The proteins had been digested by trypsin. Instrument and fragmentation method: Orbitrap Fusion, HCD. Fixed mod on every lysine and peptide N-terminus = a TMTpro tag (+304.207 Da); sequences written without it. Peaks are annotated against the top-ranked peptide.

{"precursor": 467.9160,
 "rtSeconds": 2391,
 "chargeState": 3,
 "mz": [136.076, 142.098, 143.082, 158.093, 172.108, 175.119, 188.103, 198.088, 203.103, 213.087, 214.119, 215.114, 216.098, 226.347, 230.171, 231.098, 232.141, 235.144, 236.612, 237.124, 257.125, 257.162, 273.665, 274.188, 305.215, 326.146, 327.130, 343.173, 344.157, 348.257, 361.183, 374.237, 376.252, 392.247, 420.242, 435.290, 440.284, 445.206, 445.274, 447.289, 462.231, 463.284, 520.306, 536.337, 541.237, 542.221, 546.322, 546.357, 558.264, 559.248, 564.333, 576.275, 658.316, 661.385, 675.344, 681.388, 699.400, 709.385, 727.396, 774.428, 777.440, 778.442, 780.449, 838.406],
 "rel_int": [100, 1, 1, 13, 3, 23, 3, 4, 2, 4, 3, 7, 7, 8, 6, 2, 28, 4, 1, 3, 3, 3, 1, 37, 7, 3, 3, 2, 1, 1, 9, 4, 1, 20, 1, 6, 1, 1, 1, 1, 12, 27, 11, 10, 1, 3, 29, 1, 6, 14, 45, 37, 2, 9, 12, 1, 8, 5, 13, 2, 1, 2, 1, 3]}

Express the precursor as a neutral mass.
In daltons, 1400.726, from (m/z − 1.00728) × 3.

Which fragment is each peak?
175.119 [y1], 232.141 [y2], 361.183 [y3], 462.231 [y4], 576.275 [y5], 675.344 [y6], 838.406 [y7], 392.247 [b1], 463.284 [b2], 564.333 [b3], 727.396 [b4], 158.093 [y1-NH3], 215.114 [y2-NH3], 343.173 [y3-H2O], 344.157 [y3-NH3], 445.206 [y4-NH3], 558.264 [y5-H2O], 559.248 [y5-NH3], 658.316 [y6-NH3], 445.274 [b2-H2O], 546.322 [b3-H2O], 709.385 [b4-H2O], 435.290 [a2], 536.337 [a3], 699.400 [a4], 188.103 [internal NT-CO], 198.088 [internal NT-H2O], 203.103 [internal TE-CO], 213.087 [internal TE-H2O], 214.119 [internal VN], 216.098 [internal NT], 231.098 [internal TE], 136.076 [immonium Y], 305.215 [cleaved tag]

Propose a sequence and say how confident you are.
SATYVNTEGR (very strong)

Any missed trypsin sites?
No, none.

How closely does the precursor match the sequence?
Expected m/z 467.9146; deviation +2.9 ppm.